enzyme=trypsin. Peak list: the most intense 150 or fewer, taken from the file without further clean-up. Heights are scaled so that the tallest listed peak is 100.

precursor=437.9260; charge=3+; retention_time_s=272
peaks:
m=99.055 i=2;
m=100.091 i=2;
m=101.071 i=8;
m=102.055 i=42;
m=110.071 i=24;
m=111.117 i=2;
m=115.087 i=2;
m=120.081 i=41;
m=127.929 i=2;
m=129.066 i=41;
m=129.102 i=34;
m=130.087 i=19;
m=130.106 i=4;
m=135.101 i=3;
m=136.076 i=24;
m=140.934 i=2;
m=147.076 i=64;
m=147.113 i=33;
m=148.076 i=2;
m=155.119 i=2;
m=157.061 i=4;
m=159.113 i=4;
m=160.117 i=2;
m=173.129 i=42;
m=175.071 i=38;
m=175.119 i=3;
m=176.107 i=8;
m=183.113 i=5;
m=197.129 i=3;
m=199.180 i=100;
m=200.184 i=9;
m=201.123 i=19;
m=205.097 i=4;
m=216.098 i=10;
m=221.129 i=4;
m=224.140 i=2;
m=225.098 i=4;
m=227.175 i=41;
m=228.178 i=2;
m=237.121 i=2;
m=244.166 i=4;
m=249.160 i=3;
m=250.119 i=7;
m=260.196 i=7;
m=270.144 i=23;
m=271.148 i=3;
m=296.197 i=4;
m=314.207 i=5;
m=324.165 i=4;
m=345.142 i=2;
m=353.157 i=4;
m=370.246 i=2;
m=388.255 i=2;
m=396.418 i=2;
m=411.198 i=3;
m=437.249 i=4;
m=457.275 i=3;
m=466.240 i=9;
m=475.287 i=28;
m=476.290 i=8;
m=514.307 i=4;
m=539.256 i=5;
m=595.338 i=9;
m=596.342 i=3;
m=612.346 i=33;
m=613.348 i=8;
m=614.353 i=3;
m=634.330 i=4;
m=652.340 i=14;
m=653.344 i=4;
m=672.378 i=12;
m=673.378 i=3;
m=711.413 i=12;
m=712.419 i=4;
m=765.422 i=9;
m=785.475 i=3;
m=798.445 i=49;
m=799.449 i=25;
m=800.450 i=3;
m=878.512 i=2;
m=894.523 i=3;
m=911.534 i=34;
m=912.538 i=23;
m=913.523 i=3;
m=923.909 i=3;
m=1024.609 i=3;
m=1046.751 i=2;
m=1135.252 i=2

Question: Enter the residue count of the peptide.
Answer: 12 residues long.

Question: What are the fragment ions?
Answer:
y1 +K	147.113
y2 +I	260.196
y3 +Q	388.255
y4 +S	475.287
y5 +H	612.346
y6 +V	711.413
y7 +S	798.445
y8 +L	911.534
y9 +I	1024.609
b2 +SS	175.071
y1-H2O	129.102
y1-NH3	130.087
y3-H2O	370.246
y4-H2O	457.275
b2-H2O	157.061
b3-H2O	270.144
a2	147.076
internal SLI-H2O	296.197
internal SLI	314.207
internal SVH	324.165
internal HSQ	353.157
internal SVHS	411.198
internal LSVH	437.249
internal HSQI	466.240
Imm-Q	101.071
Imm-H	110.071
y1-H2O 13C	130.106
b3-H2O 13C	271.148
y4 13C	476.290
y5 13C	613.348
y5 13C2	614.353
y6 13C	712.419
y7 13C	799.449
y7 13C2	800.450
y8 13C	912.538

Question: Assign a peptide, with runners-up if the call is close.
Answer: SSLILSVHSQIK
Match confidence: very strong, 99%
Also possible: none close